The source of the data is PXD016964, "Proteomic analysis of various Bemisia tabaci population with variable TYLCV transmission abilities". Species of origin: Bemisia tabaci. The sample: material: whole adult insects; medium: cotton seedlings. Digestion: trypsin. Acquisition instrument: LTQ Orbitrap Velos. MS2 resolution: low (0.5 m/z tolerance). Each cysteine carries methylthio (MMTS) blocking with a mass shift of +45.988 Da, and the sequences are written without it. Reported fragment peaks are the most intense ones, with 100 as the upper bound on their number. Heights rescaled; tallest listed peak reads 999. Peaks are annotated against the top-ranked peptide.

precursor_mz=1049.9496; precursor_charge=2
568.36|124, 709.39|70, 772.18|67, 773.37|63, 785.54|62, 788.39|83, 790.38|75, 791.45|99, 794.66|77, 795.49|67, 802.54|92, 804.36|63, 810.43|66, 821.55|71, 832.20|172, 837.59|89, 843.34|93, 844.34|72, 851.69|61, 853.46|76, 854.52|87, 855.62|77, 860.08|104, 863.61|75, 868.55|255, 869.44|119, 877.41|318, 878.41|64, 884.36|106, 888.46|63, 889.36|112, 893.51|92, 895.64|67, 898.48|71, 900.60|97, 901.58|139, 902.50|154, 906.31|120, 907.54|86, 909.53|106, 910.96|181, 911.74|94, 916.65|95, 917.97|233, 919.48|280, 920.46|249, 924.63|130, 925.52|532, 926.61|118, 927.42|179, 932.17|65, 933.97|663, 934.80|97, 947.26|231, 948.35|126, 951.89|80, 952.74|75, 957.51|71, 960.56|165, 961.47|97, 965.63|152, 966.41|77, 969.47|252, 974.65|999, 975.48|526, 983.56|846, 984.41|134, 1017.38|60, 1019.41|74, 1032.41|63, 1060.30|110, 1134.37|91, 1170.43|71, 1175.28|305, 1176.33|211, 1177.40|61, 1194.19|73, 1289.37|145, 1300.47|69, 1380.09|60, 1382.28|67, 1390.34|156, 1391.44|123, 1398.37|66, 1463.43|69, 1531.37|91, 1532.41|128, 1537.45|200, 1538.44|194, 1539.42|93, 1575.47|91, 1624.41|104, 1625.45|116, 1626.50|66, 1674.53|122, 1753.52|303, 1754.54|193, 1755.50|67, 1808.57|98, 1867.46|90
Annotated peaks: b(16)(2+) at 983.56; b(15)(2+) at 933.97; b(14)(2+) at 877.41; b(9) at 1175.28; b(14) at 1753.52; b(7) at 947.26; b(9)+i at 1176.33; b(12) at 1537.45; b(12)+i at 1538.44; b(14)+i at 1754.54; b(6) at 832.20; b(11) at 1390.34; b(10) at 1289.37; b(7)+i at 948.35; b(11)+i at 1391.44; b(13)+i at 1625.45; b(8) at 1060.30; b(13) at 1624.41; y(13) at 1531.37; y(10)-18 at 1134.37
Best candidate: YKYICDDLDNTFSELVD [firm]
Elemental formula: C92H135N19O33S2; Theoretical neutral mass: 2097.8911 Da; Intensity explained: 32%; Cleavages seen: 12 of 16; Source protein: Tropomyosin (BEMITA_LOCUS3840, A0A9P0A5J6); Position in protein: 276-292; Species: Bemisia tabaci; Precursor neutral mass: 2097.885 Da; Order not shown by the fragments: Y1-I4, C5-D6